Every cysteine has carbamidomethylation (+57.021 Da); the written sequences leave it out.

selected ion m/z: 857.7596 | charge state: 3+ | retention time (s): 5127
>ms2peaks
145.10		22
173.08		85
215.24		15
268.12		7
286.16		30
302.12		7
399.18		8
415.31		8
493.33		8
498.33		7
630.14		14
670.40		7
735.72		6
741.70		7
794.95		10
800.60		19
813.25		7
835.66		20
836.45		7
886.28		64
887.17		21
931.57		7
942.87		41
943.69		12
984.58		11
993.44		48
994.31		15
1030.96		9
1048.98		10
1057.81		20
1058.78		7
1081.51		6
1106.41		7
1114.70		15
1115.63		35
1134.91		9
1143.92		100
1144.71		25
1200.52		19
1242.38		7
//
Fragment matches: 493.33 = y4; 984.58 = y8; 735.72 = y12 2+; 835.66 = y14 2+; 886.28 = y15 2+; 942.87 = y16 2+; 993.44 = y17 2+; 1057.81 = y18 2+; 1143.92 = y20 2+; 1200.52 = y21 2+; 173.08 = b1; 286.16 = b2; 268.12 = b2-H2O; 670.40 = b6-H2O; 1030.96 = b18-H2O 2+; 145.10 = a1
Candidate: (carb)-EIGDETITAEDLKEQLIHSMQK
P(correct): 85%
Other possibilities: anything else (confidence 15%)
PTMs: carbamylation on the N-terminus; Elemental formula: C108H179N29O41S; Theoretical neutral mass: 2570.2534 Da; Backbone bonds with an ion: 10 of 21; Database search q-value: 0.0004; From protein: DNA-directed RNA polymerase subunit omega (rpoZ, A9VYZ2); Protein positions: 52-73; Residues whose order the peaks leave open: G3-D4, A9-E10, D11-E14, Q15-H18, S19-K22

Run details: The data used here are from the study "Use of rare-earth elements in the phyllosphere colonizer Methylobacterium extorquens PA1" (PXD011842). The origin of the sample is Methylorubrum extorquens PA1. Sample details: strain: PA1; material: bacterial cells. The digestion used trypsin. Spectra were recorded on Orbitrap Fusion using HCD fragmentation. Low-resolution MS/MS; allow 0.5 m/z on fragment masses.